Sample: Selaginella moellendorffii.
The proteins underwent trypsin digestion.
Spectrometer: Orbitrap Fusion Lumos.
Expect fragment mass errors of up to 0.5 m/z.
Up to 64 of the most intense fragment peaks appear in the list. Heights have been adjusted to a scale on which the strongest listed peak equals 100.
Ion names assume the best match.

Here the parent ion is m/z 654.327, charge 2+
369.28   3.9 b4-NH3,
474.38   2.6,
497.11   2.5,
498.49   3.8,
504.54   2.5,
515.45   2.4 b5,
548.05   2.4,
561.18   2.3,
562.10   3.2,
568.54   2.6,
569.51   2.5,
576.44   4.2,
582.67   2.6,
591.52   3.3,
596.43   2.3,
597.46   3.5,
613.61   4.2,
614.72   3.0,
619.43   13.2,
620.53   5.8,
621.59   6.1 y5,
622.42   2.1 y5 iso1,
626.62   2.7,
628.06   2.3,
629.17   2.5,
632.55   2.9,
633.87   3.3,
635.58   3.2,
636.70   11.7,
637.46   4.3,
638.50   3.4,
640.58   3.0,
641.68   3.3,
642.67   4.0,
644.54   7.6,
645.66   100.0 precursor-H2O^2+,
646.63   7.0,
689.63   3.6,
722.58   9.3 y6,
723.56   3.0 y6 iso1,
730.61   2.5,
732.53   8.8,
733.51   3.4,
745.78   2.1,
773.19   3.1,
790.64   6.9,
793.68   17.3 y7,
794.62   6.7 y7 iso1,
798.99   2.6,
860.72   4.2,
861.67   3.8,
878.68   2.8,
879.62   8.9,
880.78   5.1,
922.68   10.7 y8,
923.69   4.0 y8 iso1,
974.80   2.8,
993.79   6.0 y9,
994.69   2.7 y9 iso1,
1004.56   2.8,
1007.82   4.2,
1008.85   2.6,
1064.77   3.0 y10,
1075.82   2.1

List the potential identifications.
QDAAEATFEVVK (prob. 0.99)

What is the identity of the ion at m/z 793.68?
Identity of m/z 793.68: y7 - the last 7 residues (ATFEVVK), charge 1+.